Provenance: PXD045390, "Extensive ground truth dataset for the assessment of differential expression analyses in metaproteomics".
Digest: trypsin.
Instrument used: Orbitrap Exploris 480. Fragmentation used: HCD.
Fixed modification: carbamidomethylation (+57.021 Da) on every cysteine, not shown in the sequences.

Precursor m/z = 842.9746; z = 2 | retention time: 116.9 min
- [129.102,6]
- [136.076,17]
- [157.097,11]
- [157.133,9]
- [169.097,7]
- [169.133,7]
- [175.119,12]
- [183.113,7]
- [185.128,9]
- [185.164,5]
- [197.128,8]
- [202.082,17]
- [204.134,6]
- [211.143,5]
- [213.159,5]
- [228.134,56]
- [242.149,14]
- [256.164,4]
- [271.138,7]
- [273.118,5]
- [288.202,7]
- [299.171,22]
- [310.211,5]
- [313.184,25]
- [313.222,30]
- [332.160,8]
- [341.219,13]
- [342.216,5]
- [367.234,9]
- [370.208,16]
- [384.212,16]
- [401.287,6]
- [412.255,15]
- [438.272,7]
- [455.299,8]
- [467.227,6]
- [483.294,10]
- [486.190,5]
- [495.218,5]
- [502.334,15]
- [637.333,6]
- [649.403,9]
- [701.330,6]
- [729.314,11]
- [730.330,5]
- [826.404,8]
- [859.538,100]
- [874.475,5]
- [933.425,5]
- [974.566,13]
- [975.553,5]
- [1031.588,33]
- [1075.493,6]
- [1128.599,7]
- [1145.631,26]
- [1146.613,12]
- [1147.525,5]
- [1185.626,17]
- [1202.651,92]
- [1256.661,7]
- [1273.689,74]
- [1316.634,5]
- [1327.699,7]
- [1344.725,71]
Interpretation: VGAIAAGNGDPLFTIIR
Match confidence: tentative, 50%
Not ruled out: VGAIAAGNGDPLFTLIR - tentative, 50%
Mass alone cannot separate the I and L versions.
Peak annotations for the leading candidate:
m/z 129.10: a2
m/z 157.10: b2
m/z 157.13: int AI-CO
m/z 175.12: y1
m/z 185.13: int AI
m/z 211.14: int PL
m/z 228.13: b3
m/z 242.15: int GAI
m/z 256.16: int AIA
m/z 288.20: y2
m/z 313.22: a4
m/z 341.22: b4
m/z 401.29: y3
m/z 412.26: b5
m/z 455.30: a6
m/z 483.29: b6
m/z 502.33: y4
m/z 637.33: b8-NH3
m/z 649.40: y5
m/z 826.40: b10
m/z 859.54: y7
m/z 974.57: y8
m/z 1031.59: y9
m/z 1128.60: y10-NH3
m/z 1145.63: y10
m/z 1185.63: y11-NH3
m/z 1202.65: y11
m/z 1256.66: y12-NH3
m/z 1273.69: y12
m/z 1327.70: y13-NH3
m/z 1344.73: y13